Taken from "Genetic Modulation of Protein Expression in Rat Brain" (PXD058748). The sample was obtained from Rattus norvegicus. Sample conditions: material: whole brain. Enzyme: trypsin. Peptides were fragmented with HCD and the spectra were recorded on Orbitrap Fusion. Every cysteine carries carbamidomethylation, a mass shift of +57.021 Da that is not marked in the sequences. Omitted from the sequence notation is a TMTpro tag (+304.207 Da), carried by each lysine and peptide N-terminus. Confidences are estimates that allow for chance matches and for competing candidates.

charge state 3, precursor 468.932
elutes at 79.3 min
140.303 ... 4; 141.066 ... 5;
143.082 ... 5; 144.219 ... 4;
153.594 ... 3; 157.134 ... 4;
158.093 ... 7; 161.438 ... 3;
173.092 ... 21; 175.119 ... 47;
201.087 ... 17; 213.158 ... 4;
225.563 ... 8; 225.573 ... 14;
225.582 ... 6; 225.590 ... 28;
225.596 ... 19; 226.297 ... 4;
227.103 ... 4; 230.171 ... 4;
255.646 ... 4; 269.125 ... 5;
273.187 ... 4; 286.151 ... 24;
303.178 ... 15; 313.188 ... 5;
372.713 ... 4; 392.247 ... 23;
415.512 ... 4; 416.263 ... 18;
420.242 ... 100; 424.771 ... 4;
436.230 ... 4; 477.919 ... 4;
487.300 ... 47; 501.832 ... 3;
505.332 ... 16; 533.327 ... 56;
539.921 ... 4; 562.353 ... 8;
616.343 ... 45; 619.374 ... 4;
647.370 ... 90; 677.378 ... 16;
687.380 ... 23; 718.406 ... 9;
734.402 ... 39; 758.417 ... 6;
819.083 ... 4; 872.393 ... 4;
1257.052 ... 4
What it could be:
1. DLNAAEALQR [99%]
Elemental formula: C53[13C]7H102N16[15N]2O20
Theoretical neutral mass: 1403.7693 Da
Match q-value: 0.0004
Taxon: Rattus norvegicus
Precursor neutral mass: 1403.774 Da
Assigned peaks: 143.082 (AA internal); 158.093 (y1-NH3+); 173.092 (AE-CO internal); 175.119 (y1+); 201.087 (AE internal); 286.151 (y2-NH3+); 303.178 (y2+); 313.188 (ALQ internal); 392.247 (a1+); 416.263 (y3+); 420.242 (b1+); 487.300 (y4+); 505.332 (a2+); 533.327 (b2+); 616.343 (y5+); 619.374 (a3+); 647.370 (b3+); 687.380 (y6+); 718.406 (b4+); 758.417 (y7+)